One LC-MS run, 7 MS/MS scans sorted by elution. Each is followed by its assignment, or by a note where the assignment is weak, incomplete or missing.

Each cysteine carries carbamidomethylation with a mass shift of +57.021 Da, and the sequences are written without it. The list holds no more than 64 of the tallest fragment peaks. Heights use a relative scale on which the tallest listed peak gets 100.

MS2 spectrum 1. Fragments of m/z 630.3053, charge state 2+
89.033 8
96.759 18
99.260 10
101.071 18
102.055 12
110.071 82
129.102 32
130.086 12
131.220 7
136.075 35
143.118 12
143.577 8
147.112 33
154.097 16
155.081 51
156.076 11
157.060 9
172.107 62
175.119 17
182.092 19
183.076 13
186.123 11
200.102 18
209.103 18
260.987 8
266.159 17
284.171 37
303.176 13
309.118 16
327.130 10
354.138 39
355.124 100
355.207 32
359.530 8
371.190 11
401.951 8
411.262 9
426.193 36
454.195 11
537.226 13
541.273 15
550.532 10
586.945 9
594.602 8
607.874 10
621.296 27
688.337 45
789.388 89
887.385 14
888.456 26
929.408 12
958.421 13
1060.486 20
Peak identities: y_1 +K = 147.112, y_2 +H = 284.171, y_3 +A = 355.207, y_5 +AD = 541.273, y_6 +F = 688.337, y_7 +T = 789.388, y_8 +V = 888.456, y_10 +GD = 1060.486, b_2 +QA = 200.102, y_1-H2O = 129.102, y_1-NH3 = 130.086, y_2-H2O = 266.159, b_2-H2O = 182.092, b_2-NH3 = 183.076, b_4-H2O = 354.138, b_4-NH3 = 355.124, b_5-NH3 = 454.195, b_9-H2O = 887.385, b_10-H2O = 958.421, a_1 = 101.071, a_2 = 172.107, precursor-H2O²⁺ = 621.296, internal AH = 209.103, immonium H = 110.071
Possible identities:
1. QAGDVTFADAHK	99%
Chemical formula: C54H82N16O19
Theoretical neutral mass: 1258.5942 Da

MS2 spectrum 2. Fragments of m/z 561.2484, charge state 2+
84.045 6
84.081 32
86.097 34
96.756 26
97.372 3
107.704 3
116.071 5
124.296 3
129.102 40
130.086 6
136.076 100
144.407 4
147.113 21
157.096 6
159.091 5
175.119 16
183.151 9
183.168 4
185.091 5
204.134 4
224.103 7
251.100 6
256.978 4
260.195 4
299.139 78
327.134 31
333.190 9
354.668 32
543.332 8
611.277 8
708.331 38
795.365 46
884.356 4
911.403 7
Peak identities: y_1 +R = 175.119, y_5 = 611.277, y_6 +P = 708.331, y_6²⁺ = 354.668, y_7 +S = 795.365, b_2 +YY = 327.134, a_2 = 299.139, internal SP-CO = 157.096, internal SP = 185.091, immonium E-H2O = 84.045, immonium Y = 136.076
Possible identities:
1. YYSPGYSER	98%
Chemical formula: C51H68N12O17
Theoretical neutral mass: 1120.4825 Da

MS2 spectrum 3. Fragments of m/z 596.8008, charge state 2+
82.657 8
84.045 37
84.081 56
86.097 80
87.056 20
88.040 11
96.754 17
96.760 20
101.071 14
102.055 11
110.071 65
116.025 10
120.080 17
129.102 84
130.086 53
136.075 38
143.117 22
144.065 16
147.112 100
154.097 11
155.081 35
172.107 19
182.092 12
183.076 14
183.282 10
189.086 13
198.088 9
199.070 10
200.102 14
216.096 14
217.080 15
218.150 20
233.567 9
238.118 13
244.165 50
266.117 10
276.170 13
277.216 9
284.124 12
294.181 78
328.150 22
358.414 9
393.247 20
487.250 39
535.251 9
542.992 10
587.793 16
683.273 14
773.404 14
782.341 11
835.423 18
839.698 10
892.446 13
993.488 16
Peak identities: y_1 +K = 147.112, y_2 +F = 294.181, y_3 +V = 393.247, y_7 = 835.423, y_8 +G = 892.446, y_9 +T = 993.488, b_2 +QA = 200.102, y_1-H2O = 129.102, y_1-NH3 = 130.086, y_2-H2O = 276.170, b_2-H2O = 182.092, b_2-NH3 = 183.076, b_3-NH3 = 284.124, b_7-H2O = 683.273, b_8-H2O = 782.341, a_1 = 101.071, a_2 = 172.107, precursor-H2O²⁺ = 587.793, immonium Q-NH3 = 84.045, immonium K-NH3 = 84.081, immonium N = 87.056, immonium D = 88.040, immonium F = 120.080
Possible identities:
1. QATGNDNVVFK	99%
Chemical formula: C51H81N15O18
Theoretical neutral mass: 1191.5884 Da

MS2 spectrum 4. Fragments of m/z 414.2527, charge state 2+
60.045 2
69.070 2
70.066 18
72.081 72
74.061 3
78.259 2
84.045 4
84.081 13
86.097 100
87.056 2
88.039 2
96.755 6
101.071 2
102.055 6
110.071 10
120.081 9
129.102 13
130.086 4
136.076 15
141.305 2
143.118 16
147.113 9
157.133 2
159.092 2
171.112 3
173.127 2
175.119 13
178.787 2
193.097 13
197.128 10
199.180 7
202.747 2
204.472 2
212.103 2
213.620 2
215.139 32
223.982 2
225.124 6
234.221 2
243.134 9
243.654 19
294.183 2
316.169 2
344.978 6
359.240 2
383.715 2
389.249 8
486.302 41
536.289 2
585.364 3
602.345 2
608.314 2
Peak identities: y_1 +R = 175.119, y_3 +TL = 389.249, y_4 +P = 486.302, y_4²⁺ = 243.654, y_5 +V = 585.364, b_2 +EI = 243.134, b_2-H2O = 225.124, a_1 = 102.055, a_2 = 215.139, internal VP = 197.128, immonium P = 70.066, immonium V = 72.081, immonium T = 74.061, immonium E-H2O = 84.045, immonium L/I = 86.097
Possible identities:
1. EIVPTLR	80%

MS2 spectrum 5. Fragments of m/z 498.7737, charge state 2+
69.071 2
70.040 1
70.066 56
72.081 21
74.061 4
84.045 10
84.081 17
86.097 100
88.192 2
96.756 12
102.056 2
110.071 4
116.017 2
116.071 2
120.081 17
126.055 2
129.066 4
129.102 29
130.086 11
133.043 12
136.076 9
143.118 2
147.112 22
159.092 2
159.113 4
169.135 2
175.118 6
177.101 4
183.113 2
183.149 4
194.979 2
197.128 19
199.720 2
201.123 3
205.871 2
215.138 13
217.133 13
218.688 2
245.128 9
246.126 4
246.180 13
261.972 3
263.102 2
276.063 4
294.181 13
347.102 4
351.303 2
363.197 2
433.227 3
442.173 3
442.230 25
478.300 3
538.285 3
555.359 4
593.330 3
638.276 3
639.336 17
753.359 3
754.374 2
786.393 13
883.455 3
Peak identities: y_1 +K = 147.112, y_2 +V = 246.180, y_4 +YE = 538.285, y_5 +T = 639.336, y_6 +F = 786.393, y_7 +P = 883.455, y_7²⁺ = 442.230, y_1-H2O = 129.102, y_1-NH3 = 130.086, y_7-H2O²⁺ = 433.227, a_2 = 183.149, internal PF-CO = 217.133, internal PF = 245.128, internal PFTYE = 638.276, immonium P = 70.066, immonium V = 72.081, immonium T = 74.061, immonium E-H2O = 84.045, immonium K-NH3 = 84.081, immonium L/I = 86.097, immonium E = 102.056, immonium F = 120.081, immonium Y = 136.076
Possible identities:
1. IPFTYEVK	99%
Chemical formula: C49H73N9O13
Theoretical neutral mass: 995.5328 Da

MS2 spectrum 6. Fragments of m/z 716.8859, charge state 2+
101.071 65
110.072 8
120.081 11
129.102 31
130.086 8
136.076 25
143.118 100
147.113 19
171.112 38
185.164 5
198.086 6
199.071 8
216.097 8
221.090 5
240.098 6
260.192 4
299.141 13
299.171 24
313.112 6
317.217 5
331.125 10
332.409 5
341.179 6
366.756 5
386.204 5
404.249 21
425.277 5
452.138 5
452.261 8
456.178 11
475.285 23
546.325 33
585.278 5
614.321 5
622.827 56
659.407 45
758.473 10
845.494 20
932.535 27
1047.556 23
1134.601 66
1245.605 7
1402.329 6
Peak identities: y_1 +K = 147.113, y_2 +I = 260.192, y_3 +G = 317.217, y_4 +S = 404.249, y_5 +A = 475.285, y_6 +A = 546.325, y_7 +L = 659.407, y_8 +V = 758.473, y_9 +S = 845.494, y_10 +S = 932.535, y_11 +D = 1047.556, y_12 +S = 1134.601, b_2 +GI = 171.112, b_3 +Q = 299.171, b_4 +S = 386.204, y_1-H2O = 129.102, y_1-NH3 = 130.086, y_13-H2O²⁺ = 622.827, a_2 = 143.118, internal QS-H2O = 198.086, internal QS = 216.097, internal QSD-H2O = 313.112, internal QSD = 331.125, immonium Q = 101.071
Possible identities:
1. GIQSDSSVLAASGIK	99%
Chemical formula: C60H105N17O23
Theoretical neutral mass: 1431.7569 Da

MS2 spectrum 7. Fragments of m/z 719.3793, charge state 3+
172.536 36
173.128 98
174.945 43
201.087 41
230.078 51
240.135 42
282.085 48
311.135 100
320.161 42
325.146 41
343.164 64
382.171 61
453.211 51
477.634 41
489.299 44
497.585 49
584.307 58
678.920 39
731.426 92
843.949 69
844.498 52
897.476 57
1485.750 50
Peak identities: y_4 = 489.299, y_6 +LE = 731.426, y_7 +L = 844.498, b_2 +EA = 201.087, b_6 = 584.307, b_3-H2O = 311.135, b_4-H2O = 382.171, b_5-H2O = 453.211
Possible identities:
1. EAQAAIDNLNGTNLLEQTIK	90%
Chemical formula: C91H154N26O34
Theoretical neutral mass: 2155.1121 Da

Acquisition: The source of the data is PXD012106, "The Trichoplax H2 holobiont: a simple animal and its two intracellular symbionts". The biological source of the sample is Trichoplax sp. H2. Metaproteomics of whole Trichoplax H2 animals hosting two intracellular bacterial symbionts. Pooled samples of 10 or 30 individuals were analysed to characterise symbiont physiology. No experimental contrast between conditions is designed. Experimental condition: material: whole animals. Digested with trypsin. MS2 spectra: HCD, acquired on Q Exactive.